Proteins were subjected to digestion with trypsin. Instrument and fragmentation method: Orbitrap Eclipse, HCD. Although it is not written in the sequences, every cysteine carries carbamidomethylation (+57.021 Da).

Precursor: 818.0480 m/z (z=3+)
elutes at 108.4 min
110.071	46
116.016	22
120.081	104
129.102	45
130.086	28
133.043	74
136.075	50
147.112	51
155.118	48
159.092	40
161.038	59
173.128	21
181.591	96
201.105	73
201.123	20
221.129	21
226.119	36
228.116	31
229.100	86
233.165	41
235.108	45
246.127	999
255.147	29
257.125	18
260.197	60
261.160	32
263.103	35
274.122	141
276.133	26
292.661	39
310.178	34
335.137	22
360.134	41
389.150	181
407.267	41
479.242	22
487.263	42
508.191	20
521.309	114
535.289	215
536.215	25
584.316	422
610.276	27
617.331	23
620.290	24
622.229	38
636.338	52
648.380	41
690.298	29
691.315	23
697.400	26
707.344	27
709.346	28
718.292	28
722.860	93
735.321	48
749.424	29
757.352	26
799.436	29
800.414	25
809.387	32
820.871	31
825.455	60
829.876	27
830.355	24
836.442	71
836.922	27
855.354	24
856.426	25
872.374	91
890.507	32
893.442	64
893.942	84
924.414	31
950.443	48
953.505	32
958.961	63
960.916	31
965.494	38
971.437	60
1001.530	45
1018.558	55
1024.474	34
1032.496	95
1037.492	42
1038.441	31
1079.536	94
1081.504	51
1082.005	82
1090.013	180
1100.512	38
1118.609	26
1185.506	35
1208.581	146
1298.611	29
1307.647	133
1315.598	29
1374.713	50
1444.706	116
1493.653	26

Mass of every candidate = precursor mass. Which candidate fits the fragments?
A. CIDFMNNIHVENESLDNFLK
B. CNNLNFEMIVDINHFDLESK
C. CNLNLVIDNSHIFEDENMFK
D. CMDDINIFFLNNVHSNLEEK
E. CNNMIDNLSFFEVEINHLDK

A. Tally of matched b and y ions: 21 for A, 2 for B, 1 for C, 3 for D and 2 for E.

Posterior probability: 99%
Labelled peaks: immonium H (110.071), immonium F (120.081), y1-H2O (129.102), y1-NH3 (130.086), a1 (133.043), y1 (147.112), SL-CO internal (173.128), SL internal (201.123), DF-CO internal (235.108), a2 (246.127), y2 (260.197), y4²⁺ (261.160), DF internal (263.103), b2 (274.122), MNN internal (360.134), b3 (389.150), y3 (407.267), y4 (521.309), b4 (536.215), y5 (636.338), y12²⁺ (722.860), b12-H2O²⁺ (735.321), y6 (749.424), y7 (836.442), y15²⁺ (893.442), y15²⁺ isotope (893.942), y16-NH3²⁺ (950.443), y16²⁺ (958.961), y8 (965.494), y17²⁺ (1032.496), y9 (1079.536), y18-NH3²⁺ (1081.504), y18-NH3²⁺ isotope (1082.005), y18²⁺ (1090.013), y10 (1208.581), y11 (1307.647), y12 (1444.706)